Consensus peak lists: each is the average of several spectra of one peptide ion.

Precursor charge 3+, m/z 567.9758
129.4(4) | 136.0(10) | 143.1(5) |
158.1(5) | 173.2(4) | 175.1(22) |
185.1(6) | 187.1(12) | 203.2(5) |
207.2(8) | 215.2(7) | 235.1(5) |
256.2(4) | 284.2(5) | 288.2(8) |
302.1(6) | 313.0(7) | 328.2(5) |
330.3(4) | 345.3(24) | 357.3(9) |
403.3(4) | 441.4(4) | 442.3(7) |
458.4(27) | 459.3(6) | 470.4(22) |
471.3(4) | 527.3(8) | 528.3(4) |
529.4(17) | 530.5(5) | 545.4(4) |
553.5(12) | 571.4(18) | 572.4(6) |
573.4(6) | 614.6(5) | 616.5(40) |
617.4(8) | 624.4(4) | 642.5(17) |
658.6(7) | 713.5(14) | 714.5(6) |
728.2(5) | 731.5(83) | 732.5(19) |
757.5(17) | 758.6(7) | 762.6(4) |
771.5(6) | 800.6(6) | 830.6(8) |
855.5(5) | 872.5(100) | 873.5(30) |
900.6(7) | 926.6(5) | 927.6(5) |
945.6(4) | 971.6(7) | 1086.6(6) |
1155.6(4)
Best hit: RTVLTADDVDSALGLR
Confidence: 99%
Could also be: none close
Modified residues: none
Chemical formula: C71H124N22O26
Residues whose order the peaks leave open: R1-V3
Fragment annotation:
872.5,b8+
731.5,y7+
616.5,y6+
873.5,b8+ M+1
458.4,y4+
345.3,y3+
175.1,y1+
470.4,b4+
732.5,y7+ M+1
571.4,b5+
529.4,y5+
757.5,b7+
642.5,b6+
713.5,y7-H2O+
553.5,b5-H2O+
357.3,b3+
288.2,y2+
830.6,y8+
617.4,y6+ M+1
758.6,b7+ M+1
442.3,a4+
971.6,b9+
1086.6,b10+
572.4,b5+ M+1
459.3,y4+ M+1
855.5,b8-NH3+
530.5,y5+ M+1
945.6,y9+
1155.6,b11-H2O+
173.2,y3++
441.4,y4-NH3+
624.4,b6-H2O+
471.3,b4+ M+1

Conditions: Species sampled: Zea mays. Precursor fragmentation: HCD. Fragment tolerance: 0.5 m/z.